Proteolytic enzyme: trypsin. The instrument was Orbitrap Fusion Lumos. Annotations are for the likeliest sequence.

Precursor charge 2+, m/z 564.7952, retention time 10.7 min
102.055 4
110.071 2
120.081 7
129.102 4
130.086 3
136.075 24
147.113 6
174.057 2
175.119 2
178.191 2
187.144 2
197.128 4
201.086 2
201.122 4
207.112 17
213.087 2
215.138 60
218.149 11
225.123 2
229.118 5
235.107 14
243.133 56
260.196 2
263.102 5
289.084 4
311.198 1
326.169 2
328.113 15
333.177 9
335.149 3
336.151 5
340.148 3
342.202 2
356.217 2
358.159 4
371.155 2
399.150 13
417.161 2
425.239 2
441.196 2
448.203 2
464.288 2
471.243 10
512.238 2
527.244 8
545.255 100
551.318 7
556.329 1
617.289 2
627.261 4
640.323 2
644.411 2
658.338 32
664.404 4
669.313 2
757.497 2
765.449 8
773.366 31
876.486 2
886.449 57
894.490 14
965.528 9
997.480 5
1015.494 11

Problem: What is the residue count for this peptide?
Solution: Residues: 10.

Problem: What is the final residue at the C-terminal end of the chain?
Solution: Lysine, written K.

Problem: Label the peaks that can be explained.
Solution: y5+ (545.255), a2+ (215.138), y8+ (886.449), b2+ (243.133), y6+ (658.338), y7+ (773.366), int. PDD (328.113), int. PDDA (399.150), y2+ (218.149), y9+ (1015.494), b4+ (471.243), y3+ (333.177), y5-H2O+ (527.244), y1+ (147.113), int. LD (229.118), y9-H2O+ (997.480), E immonium (102.055), y1-H2O+ (129.102), int. ELD (358.159), y2-NH3+ (201.122), int. ELD-H2O (340.148), y1-NH3+ (130.086), int. LDI (342.202), b3+ (356.217), y4+ (448.203), int. PD (213.087), int. DIP (326.169), y6-H2O+ (640.323), b2-H2O+ (225.123), int. DIPD (441.196)

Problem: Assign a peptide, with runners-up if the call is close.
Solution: LELDIPDDAK
Confidence: near certain

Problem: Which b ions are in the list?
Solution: b2, b3 and b4.

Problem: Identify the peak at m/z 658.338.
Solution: m/z 658.338 corresponds to y6+, i.e. the last 6 residues (IPDDAK), charge 1+.

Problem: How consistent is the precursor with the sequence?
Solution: The computed m/z is 564.7928; the error is therefore +4.3 ppm.